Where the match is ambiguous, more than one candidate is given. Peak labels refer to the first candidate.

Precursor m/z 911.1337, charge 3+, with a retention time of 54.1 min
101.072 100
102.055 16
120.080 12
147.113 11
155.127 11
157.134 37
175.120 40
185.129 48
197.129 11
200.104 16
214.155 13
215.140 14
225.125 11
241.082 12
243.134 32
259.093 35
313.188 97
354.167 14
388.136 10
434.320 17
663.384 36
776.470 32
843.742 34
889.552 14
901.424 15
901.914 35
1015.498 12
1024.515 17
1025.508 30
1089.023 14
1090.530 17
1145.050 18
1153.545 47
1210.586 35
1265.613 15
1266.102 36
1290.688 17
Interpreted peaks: 155.13 (y1), 434.32 (y3), 663.38 (y5), 776.47 (y6), 889.55 (y7), 1290.69 (y11), 1024.52 (y17++), 1089.02 (y18++), 1153.55 (y19++), 185.13 (b2), 313.19 (b3), 1015.50 (y17-H2O++), 1145.05 (y19-NH3++), 1265.61 (y21-NH3++), 157.13 (a2), 200.10 (int AQ), 241.08 (int EE-H2O), 243.13 (int LE), 259.09 (int EE), 388.14 (int EEE), 101.07 (immonium Q), 102.06 (immonium E)
Best hit: IAQLEEELEEEQGNTELINDR(+10)LK(+8) (confidence 0.99)
Molecular formula: C102[13C]12H189N25[15N]6O45
Monoisotopic mass: 2730.3679 Da
Mass error: +4.2 ppm
Bonds covered: 11 of 22
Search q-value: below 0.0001
Neutral mass: 2730.379 Da
Residues whose order the peaks leave open: I1-A2, E7-Q12, G13-E16, N19-D20, R21-L22

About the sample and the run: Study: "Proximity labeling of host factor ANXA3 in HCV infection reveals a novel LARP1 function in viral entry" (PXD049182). SILAC-labeled Huh7.5 cells, biotin labeling, streptavidin pull-down of mixed light/heavy lysates, SDS-PAGE and in-gel trypsin digestion; nanoAcquity C18 60 min gradient, Q Exactive DDA top15 HCD. Conditions of this sample: organism: Homo sapiens; hepatitis C virus; strain: Huh7.5; material: cell lysate streptavidin pull-down; extract: biotinylated proteins, streptavidin enrichment, in-gel trypsin digest. Proteins were proteolysed with trypsin. Fragment spectra were generated by HCD and measured on Q Exactive.